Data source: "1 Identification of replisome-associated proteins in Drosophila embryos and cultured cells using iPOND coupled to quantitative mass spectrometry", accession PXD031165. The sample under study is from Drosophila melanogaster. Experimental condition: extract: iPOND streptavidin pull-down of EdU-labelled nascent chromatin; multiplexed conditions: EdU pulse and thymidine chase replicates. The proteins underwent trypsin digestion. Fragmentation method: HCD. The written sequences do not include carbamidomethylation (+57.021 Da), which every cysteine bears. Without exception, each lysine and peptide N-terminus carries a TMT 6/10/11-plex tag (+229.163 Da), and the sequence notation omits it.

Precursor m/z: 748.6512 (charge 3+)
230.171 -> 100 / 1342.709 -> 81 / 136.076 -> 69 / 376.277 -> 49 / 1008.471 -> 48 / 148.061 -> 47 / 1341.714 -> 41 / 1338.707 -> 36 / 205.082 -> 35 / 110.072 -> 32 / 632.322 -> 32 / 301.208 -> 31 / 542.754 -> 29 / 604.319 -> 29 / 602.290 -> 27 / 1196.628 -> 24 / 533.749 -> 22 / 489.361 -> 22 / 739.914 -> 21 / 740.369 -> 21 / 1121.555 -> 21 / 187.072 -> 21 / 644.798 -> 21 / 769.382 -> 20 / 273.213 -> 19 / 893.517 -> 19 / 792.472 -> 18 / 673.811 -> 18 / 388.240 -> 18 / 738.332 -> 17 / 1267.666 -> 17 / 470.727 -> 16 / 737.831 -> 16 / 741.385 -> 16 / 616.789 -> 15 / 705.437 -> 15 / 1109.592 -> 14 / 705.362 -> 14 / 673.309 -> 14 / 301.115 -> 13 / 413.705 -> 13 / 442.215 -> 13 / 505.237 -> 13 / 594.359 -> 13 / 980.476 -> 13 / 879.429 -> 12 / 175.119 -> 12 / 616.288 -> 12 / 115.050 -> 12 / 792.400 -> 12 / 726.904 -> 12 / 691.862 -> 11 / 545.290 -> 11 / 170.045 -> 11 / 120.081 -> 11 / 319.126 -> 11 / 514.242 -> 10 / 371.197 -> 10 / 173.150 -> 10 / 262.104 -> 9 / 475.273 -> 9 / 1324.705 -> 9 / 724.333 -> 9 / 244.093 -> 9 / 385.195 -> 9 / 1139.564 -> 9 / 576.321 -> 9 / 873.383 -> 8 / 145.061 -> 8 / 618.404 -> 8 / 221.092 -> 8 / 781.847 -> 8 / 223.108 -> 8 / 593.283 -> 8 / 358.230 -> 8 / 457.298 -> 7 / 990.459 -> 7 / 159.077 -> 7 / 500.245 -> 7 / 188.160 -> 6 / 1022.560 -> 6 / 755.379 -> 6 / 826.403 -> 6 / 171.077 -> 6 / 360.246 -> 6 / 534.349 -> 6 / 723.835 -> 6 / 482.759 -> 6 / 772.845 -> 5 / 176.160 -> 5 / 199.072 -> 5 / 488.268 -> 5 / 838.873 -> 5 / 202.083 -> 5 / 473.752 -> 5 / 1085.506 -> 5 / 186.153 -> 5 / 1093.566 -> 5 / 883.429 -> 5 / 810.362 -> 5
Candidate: GGSGGSHGGGSGFGGESGGSYGGGE, 0.99
Modified residues: only the fixed ones
Precursor mass error: +0.1 ppm
Intensity explained: 42%
Backbone bonds with an ion: 17 of 24
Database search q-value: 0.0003
Organism: Homo sapiens
Observed mass: 2242.932 Da
Cleavage: one end was not made by the enzyme
Stretches of unproven order: G1-G4, S17-Y21
Matched peaks:
* 110.072 = immonium H
* 120.081 = immonium F
* 136.076 = immonium Y
* 148.061 = y1+
* 187.072 = y2-H2O+
* 202.083 = internal-GSG
* 205.082 = y2+
* 230.171 = intact tag
* 244.093 = y3-H2O+
* 262.104 = y3+
* 301.115 = y4-H2O+
* 319.126 = y4+
* 385.195 = b7++
* 413.705 = b8++
* 442.215 = b9++
* 470.727 = b10++
* 488.268 = b4+
* 505.237 = b11-H2O++
* 514.242 = b11++
* 533.749 = b12-H2O++
* 542.754 = b12++
* 545.290 = b5+
* 616.288 = b13++
* 616.789 = b13++ M+1
* 632.322 = b6+
* 644.798 = b14++
* 673.309 = b15++
* 673.811 = b15++ M+1
* 737.831 = b16++
* 738.332 = b16++ M+1
* 741.385 = a7+
* 769.382 = b7+
* 826.403 = b8+
* 883.429 = b9+